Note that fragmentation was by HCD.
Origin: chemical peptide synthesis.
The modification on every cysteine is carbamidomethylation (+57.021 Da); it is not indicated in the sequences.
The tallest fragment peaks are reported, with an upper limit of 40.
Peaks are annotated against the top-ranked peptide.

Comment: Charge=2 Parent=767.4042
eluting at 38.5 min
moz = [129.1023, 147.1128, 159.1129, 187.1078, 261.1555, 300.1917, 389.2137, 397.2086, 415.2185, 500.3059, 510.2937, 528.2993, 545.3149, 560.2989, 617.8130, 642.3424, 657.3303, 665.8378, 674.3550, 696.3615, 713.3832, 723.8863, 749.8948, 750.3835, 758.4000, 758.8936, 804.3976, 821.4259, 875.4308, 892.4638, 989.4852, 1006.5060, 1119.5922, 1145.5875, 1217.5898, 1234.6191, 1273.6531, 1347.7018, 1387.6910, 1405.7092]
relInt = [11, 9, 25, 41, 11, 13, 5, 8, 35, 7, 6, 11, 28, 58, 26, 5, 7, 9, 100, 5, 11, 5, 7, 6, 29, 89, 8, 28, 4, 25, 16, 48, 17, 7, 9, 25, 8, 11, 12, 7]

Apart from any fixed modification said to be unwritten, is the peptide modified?
Nope.

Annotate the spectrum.
674.3550 y5+
758.8936 prec-NH3++
560.2989 y9++
1006.5060 y8+
187.1078 b2+
415.2185 b4+
758.4000 prec-H2O++
545.3149 y4+
821.4259 y6+
617.8130 y10++
159.1129 a2+
1234.6191 y10+
892.4638 y7+
1119.5922 y9+
989.4852 b9+
300.1917 b3+
1387.6910 b12+
528.2993 b5+
1347.7018 y11+
261.1555 y2+
713.3832 b7+
129.1023 y1-H2O+
147.1128 y1+
665.8378 y11-NH3++
1217.5898 y10-NH3+
1273.6531 b11+
397.2086 b4-H2O+
804.3976 y6-NH3+
1145.5875 b10+
500.3059 a5+
657.3303 y5-NH3+
510.2937 b5-H2O+
389.2137 y3+
696.3615 b7-NH3+
723.8863 y12++
642.3424 b6+
875.4308 y7-NH3+

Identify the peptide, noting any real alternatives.
SVLDLNAFERQNK
Probability: 0.99

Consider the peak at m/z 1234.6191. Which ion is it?
m/z 1234.6191 is assigned as y10+, that is, the last 10 residues (DLNAFERQNK), charge 1+.

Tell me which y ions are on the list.
y1, y2, y3, y4, y5, y6, y7, y8, y9, y10, y11 and y12.

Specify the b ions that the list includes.
b2, b3, b4, b5, b6, b7, b9, b10, b11 and b12.